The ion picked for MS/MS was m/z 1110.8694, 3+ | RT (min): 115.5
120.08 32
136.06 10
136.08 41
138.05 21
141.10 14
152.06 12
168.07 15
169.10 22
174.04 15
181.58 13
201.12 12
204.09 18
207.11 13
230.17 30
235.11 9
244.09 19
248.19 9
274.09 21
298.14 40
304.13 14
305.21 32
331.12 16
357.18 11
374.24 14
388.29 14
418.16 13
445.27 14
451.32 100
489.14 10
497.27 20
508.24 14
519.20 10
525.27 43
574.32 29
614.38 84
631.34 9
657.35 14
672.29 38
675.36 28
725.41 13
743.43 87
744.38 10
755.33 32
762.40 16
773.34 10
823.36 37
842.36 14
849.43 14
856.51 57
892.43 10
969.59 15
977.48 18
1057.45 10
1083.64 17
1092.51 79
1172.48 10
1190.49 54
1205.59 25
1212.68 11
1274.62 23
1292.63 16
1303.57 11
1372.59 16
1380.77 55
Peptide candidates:
1) [+304.2071]-SC[+47.9847]ETSSQDLSFSYYPAENLIEYK[+304.2071] - good, 85%
Formula: C134[13C]14H222N28[15N]4O52S; Cleavages seen: 10 of 22; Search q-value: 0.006; From protein: PHD finger protein 10 (Phf10, Q9D8M7); Species: Mus musculus; Measured neutral mass: 3329.586 Da
Annotated peaks:
ion	m/z
immonium F	120.08
immonium Y	136.08
internal-PA-CO	141.10
internal-PA	169.10
internal-LS	201.12
internal-SF-CO	207.11
internal-SF	235.11
internal-QD	244.09
internal-PAE	298.14
tag ion	305.21
internal-SQD	331.12
internal-QDL	357.18
internal-SSQD	418.16
y1	451.32
internal-PAENL	525.27
y2	614.38
y3-H2O	725.41
y3	743.43
y4	856.51
y5	969.59
b7-H2O	1057.45
y6	1083.64
b8-H2O	1172.48
b8	1190.49
y7	1212.68
b9	1303.57
b10-H2O	1372.59
y9	1380.77

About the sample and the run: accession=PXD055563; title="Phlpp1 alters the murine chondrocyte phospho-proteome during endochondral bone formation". The biological source of the sample is Mus musculus. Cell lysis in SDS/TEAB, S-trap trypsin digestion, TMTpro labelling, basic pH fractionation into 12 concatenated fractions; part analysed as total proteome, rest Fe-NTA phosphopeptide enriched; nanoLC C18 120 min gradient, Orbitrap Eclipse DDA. The digestion used trypsin.